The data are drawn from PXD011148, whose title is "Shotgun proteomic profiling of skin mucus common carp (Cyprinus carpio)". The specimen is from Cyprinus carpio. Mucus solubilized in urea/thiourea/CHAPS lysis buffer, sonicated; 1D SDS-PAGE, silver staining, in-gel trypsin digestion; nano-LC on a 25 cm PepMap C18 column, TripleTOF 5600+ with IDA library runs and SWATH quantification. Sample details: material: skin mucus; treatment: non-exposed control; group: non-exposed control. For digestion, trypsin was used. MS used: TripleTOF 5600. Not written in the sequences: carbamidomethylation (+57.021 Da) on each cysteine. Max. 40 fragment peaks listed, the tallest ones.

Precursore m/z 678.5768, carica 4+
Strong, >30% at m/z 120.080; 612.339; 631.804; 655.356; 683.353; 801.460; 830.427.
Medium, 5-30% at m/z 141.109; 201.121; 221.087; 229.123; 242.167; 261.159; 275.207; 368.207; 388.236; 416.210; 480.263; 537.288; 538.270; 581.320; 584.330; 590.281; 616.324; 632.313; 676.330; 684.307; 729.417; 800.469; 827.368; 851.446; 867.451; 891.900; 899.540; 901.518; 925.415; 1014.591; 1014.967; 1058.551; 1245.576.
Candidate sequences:
1) RGGPPFAFVEFEDPRDAEDAVYAR 90%
Modified residues: none
Chemical formula: C122H175N33O38
Theoretical neutral mass: 2710.2776 Da
Precursor mass error: +0.2 ppm
Observed mass: 2710.278 Da
Ion assignments:
mz,ion
631.804,y11++
827.368,y14++
891.900,y15++
1014.967,y17++
368.207,b4
683.353,b7
830.427,b8
1058.551,b10
676.330,y6-H2O
1245.576,y11-NH3
120.080,imm. F